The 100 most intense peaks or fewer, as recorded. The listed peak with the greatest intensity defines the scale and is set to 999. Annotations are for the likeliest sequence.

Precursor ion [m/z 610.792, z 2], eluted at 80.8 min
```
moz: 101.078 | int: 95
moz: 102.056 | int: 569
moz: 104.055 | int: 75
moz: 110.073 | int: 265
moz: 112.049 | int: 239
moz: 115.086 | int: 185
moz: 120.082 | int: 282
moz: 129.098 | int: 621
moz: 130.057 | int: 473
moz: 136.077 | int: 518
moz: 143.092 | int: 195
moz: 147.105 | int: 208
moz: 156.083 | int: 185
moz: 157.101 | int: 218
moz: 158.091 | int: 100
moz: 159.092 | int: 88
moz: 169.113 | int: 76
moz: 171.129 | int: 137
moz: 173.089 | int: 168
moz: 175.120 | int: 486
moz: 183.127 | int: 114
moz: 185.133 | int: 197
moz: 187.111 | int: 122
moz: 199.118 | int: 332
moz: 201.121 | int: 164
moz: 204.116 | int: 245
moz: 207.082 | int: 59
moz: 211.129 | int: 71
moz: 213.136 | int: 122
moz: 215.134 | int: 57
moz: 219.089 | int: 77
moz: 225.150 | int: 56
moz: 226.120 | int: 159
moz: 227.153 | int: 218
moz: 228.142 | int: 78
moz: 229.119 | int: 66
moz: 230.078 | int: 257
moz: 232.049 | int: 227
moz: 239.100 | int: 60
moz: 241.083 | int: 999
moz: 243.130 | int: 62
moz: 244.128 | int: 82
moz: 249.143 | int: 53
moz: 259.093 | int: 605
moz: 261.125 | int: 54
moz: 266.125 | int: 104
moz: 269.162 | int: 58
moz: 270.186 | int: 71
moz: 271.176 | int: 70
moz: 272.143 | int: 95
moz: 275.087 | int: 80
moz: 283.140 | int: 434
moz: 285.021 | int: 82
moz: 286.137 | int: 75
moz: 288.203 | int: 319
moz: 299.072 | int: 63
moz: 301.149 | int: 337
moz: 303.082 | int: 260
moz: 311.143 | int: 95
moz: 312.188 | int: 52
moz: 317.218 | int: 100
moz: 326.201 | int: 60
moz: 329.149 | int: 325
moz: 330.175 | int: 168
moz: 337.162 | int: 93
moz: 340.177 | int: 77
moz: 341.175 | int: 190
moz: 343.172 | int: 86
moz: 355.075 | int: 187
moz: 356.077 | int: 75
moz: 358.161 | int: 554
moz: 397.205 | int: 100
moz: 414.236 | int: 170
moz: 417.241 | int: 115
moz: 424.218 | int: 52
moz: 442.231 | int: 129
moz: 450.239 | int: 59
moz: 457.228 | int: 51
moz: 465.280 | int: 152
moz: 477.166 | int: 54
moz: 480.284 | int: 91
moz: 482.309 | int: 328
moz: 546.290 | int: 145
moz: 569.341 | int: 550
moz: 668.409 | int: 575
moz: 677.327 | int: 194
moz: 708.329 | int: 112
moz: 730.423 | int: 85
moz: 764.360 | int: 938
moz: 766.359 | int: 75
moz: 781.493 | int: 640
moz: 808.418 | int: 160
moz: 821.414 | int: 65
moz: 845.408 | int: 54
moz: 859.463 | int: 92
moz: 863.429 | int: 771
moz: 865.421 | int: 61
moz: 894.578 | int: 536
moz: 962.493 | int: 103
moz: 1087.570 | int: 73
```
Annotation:
ion	m/z
a1	102.056
Imm-M	104.055
y1-NH3	158.091
y1	175.120
b2-H2O	241.083
b2	259.093
y2-NH3	271.176
y2	288.203
b3	358.161
y3	417.241
b4	457.228
internal SMEE	477.166
y4	546.290
y5	677.327
y6	764.360
y7-H2O	845.408
y7	863.429
y8	962.493
First choice: [+42.0106]-SEVVSMEEIR
Reliability: 0.99
Other possibilities: nothing close
Chemical formula: C50H85N13O20S
Explained intensity: 30%
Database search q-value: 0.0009
Order taken from the database: S1-E2

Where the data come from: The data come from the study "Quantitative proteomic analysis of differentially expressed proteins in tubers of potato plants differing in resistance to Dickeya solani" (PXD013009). The biological source of the sample is Solanum tuberosum. Experimental condition: material: tuber tissue. Proteins were proteolysed with trypsin. Acquired on Q Exactive.